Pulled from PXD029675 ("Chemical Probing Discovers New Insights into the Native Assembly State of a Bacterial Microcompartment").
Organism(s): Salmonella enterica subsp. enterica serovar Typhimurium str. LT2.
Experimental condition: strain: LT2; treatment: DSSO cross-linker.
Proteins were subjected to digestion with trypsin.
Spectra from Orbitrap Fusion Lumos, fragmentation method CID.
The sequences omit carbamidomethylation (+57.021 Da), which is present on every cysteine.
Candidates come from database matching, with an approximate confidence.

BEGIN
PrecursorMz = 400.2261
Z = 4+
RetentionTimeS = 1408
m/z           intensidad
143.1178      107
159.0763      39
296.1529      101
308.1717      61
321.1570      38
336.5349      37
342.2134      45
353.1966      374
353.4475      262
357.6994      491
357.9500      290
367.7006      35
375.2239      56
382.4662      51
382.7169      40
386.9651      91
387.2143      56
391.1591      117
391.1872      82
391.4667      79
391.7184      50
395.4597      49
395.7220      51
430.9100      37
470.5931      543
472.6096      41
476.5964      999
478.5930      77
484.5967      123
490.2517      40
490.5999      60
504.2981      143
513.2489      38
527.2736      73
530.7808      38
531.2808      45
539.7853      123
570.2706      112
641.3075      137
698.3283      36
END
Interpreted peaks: 375.22 = y3; 490.25 = y4; 296.15 = y5 2+; 539.79 = y9 2+; 430.91 = y11 3+; 476.60 = y12 3+; 357.70 = y12 4+; 382.47 = y13 4+; 308.17 = b3; 504.30 = b9 2+; 336.53 = b9 3+; 484.60 = b13 3+; 530.78 = y9-H2O 2+; 143.12 = a2; 395.72 = prec-H2O 4+; 357.95 = y12 4+ M+1; 382.72 = y13 4+ M+1; 531.28 = y9-H2O 2+ M+1
First choice: AVHVIPRPHTDVEK
Match probability: 99%
Modified residues: none; Theoretical neutral mass: 1596.8736 Da; Precursor error: +1.0 ppm; Explained intensity: 54%; Cleavages seen: 8 of 13; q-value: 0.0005